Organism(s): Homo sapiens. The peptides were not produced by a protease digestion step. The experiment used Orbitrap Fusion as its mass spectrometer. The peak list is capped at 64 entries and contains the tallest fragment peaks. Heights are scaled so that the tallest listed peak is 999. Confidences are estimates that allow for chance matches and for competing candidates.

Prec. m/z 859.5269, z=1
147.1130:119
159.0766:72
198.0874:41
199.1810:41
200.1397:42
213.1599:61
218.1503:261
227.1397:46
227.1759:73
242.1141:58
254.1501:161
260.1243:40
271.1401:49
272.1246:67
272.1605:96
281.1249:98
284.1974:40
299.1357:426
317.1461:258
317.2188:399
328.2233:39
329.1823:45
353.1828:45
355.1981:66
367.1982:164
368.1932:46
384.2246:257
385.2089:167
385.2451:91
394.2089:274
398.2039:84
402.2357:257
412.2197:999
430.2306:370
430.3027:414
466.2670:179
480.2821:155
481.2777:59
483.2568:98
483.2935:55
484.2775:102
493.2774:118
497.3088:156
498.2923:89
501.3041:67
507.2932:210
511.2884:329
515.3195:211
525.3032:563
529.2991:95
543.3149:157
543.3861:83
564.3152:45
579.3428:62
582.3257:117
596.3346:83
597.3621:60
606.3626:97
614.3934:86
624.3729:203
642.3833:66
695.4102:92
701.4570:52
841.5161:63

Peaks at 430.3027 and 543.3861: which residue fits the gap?
With a residue mass of 113.0841, leucine or isoleucine (L/I) matches the gap of 113.0834.

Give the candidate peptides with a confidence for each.
GTGTIIVAK
Est. probability: 99%

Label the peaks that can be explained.
147.1130 -> y1, 159.0766 -> b2, 199.1810 -> internal II-CO, 200.1397 -> y2-H2O, 213.1599 -> internal IV, 218.1503 -> y2, 227.1759 -> internal II, 242.1141 -> internal TGT-H2O, 254.1501 -> internal GTI-H2O, 260.1243 -> internal TGT, 272.1605 -> internal GTI, 284.1974 -> internal IVA, 299.1357 -> b4-H2O, 317.1461 -> b4, 317.2188 -> y3, 328.2233 -> internal TII, 385.2451 -> internal GTII, 402.2357 -> a5, 412.2197 -> b5-H2O, 430.2306 -> b5, 430.3027 -> y4, 515.3195 -> a6, 525.3032 -> b6-H2O, 543.3149 -> b6, 543.3861 -> y5, 624.3729 -> b7-H2O, 642.3833 -> b7, 695.4102 -> b8-H2O, 701.4570 -> y7, 841.5161 -> prec-H2O

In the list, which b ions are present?
b2, b4, b5, b6 and b7.

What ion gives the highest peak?
Assignment for m/z 412.2197: b5-H2O, i.e. the first 5 residues (GTGTI), charge 1+ after loss of water.

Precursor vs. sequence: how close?
The computed m/z is 859.5247; the error is therefore +2.5 ppm.

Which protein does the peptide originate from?
Protocadherin Fat 1 (FAT1, Q14517), residues 1407 to 1415.